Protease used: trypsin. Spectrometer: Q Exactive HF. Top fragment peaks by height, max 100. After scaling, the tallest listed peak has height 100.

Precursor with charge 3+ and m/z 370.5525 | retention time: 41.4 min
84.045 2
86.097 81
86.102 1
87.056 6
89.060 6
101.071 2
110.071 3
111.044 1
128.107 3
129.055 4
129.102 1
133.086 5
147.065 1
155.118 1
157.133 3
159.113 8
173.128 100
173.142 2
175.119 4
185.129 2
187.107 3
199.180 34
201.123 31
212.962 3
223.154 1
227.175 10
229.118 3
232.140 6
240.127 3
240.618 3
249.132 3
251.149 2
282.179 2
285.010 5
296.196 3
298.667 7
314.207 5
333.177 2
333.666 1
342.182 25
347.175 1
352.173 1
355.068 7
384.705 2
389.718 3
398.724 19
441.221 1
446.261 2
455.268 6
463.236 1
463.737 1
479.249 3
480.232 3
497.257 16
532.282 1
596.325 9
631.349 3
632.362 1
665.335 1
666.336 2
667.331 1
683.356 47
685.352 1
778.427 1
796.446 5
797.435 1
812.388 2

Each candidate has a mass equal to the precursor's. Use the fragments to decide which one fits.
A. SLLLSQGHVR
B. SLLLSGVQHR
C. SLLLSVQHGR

Which one? C, SLLLSVQHGR.

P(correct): 99%
Assigned peaks:
175.12 y1
232.14 y2
497.26 y4
249.13 y4++
596.33 y5
298.67 y5++
683.36 y6
342.18 y6++
796.45 y7
398.72 y7++
455.27 y8++
201.12 b2
314.21 b3
352.17 y3-NH3
479.25 y4-H2O
480.23 y4-NH3
240.62 y4-NH3++
666.34 y6-NH3
333.18 y6-H2O++
333.67 y6-NH3++
778.43 y7-H2O
389.72 y7-H2O++
446.26 y8-H2O++
296.20 b3-H2O
173.13 a2
159.11 SV-CO internal
187.11 SV internal
199.18 LL-CO internal
227.18 LL internal
84.05 imm Q-NH3
86.10 imm L/I
101.07 imm Q
110.07 imm H